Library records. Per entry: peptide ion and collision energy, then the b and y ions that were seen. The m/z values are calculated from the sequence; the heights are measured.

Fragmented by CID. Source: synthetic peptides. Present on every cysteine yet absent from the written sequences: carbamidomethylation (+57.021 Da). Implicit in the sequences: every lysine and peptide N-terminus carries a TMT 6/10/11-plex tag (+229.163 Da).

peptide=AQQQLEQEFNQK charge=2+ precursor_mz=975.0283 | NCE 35
301.207  18 <b1+>
376.276  25 <y1+>
429.266  39 <b2+>
504.334  28 <y2+>
557.324  33 <b3+>
618.377  43 <y3+>
685.383  73 <b4+>
765.446  86 <y4+>
798.467  66 <b5+>
824.928  2 <y11++>
894.488  74 <y5+>
927.510  100 <b6+>
1022.547  62 <y6+>
1055.568  51 <b7+>
1151.589  81 <y7+>
1184.611  61 <b8+>
1264.673  63 <y8+>
1331.679  22 <b9+>
1392.732  26 <y9+>
1445.722  16 <b10+>
1520.791  16 <y10+>
1573.781  22 <b11+>
1648.849  6 <y11+>

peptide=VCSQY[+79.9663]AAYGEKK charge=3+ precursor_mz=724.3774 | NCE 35
329.239  63 <b1+>
367.270  53 <y2++>
376.276  56 <y1+>
431.792  28 <y3++>
460.302  100 <y4++>
489.269  42 <b2+>
541.834  85 <y5++>
576.301  20 <b3+>
577.353  42 <y6++>
612.871  29 <y7++>
704.360  57 <b4+>
733.534  16 <y2+>
734.386  21 <y8++>
798.415  3 <y9++>
841.931  64 <y10++>
862.576  15 <y3+>
898.428  46 <b11++>
919.598  36 <y4+>
921.947  29 <y11++>
947.390  14 <b5+>
1018.427  15 <b6+>
1082.661  17 <y5+>
1089.464  38 <b7+>
1153.698  7 <y6+>
1224.735  8 <y7+>
1252.527  24 <b8+>
1309.549  8 <b9+>
1438.591  13 <b10+>

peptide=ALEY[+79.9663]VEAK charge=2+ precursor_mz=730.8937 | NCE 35
301.207  66 <b1+>
376.276  59 <y1+>
414.291  60 <b2+>
447.313  100 <y2+>
543.334  82 <b3+>
576.355  45 <y3+>
580.794  4 <y7++>
675.424  34 <y4+>
786.364  35 <b4+>
885.432  44 <b5+>
918.453  63 <y5+>
1014.475  96 <b6+>
1047.496  25 <y6+>
1085.512  55 <b7+>
1160.580  73 <y7+>

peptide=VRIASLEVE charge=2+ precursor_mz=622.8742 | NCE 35
247.129  4 <y2+>
378.750  2 <b5++>
435.292  7 <b6++>
485.340  2 <b2+>
499.813  100 <b7++>
549.348  51 <b8++>
669.461  2 <b4+>
756.493  1 <b5+>
869.577  5 <b6+>
916.510  2 <y8+>
998.620  21 <b7+>
1097.688  3 <b8+>

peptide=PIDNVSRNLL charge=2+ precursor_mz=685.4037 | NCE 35
359.229  1 <y3+>
440.307  10 <b2+>
506.293  22 <b7++>
515.330  9 <y4+>
555.334  100 <b3+>
563.314  20 <b8++>
602.362  7 <y5+>
619.856  26 <b9++>
669.377  10 <b4+>
701.430  4 <y6+>
768.445  16 <b5+>
815.473  97 <y7+>
855.477  8 <b6+>
930.500  11 <y8+>
1011.578  2 <b7+>
1043.584  4 <y9+>